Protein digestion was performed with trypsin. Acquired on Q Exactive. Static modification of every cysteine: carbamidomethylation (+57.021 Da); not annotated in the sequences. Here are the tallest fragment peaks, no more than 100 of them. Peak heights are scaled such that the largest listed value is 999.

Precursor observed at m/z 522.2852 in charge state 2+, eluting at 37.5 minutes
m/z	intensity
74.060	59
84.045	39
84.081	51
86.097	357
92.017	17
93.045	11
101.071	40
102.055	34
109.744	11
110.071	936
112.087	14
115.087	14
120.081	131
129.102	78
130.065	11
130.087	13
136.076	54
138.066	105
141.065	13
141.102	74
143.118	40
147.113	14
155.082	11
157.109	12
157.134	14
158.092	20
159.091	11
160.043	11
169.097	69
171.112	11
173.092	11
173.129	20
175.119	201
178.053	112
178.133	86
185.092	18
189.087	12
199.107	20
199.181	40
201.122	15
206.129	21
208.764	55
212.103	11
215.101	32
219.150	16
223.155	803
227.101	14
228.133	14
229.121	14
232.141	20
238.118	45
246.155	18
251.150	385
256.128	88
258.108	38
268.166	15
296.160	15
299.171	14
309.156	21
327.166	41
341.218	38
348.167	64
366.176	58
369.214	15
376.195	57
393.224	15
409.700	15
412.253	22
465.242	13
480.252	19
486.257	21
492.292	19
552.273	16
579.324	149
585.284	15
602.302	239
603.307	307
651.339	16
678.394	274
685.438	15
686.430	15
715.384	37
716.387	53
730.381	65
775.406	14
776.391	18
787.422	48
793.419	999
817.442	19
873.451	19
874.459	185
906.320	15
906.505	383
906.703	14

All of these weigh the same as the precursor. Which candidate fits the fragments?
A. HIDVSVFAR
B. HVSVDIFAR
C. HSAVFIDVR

A fits best.

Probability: 99%
Peak assignments: y1 (175.119), y2 (246.155), y3 (393.224), y4 (492.292), y5 (579.324), y6 (678.394), y7 (793.419), y8 (906.505), b2 (251.150), b3 (366.176), b4 (465.242), b5 (552.273), b6 (651.339), y1-H2O (157.109), y1-NH3 (158.092), y3-NH3 (376.195), y7-H2O (775.406), y7-NH3 (776.391), b3-H2O (348.167), a2 (223.155), internal-DV (215.101), imm. L/I (86.097), imm. H (110.071), imm. R-NH3 (112.087), imm. F (120.081)
Likely also present: APSALPGWSR, 2+, precursor 521.28. Ions: b2 (169.097), b3 (256.128), b4 (327.166), y5 (602.302), y6 (715.384), y8 (873.451)